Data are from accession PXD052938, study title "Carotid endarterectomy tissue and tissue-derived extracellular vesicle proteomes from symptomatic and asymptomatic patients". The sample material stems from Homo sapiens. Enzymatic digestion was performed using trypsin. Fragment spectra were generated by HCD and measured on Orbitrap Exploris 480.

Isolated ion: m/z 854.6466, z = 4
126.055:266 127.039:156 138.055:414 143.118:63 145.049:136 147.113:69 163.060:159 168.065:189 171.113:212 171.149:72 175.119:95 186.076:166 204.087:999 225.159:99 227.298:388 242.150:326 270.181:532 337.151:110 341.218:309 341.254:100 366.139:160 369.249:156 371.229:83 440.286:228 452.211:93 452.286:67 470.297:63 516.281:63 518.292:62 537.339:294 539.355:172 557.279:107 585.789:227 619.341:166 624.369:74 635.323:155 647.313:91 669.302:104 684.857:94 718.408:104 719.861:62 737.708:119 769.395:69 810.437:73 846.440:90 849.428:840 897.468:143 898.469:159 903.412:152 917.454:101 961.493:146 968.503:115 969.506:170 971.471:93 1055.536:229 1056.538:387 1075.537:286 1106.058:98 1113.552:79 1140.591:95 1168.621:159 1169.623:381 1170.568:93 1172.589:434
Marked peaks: no assignments
Top candidate: unknown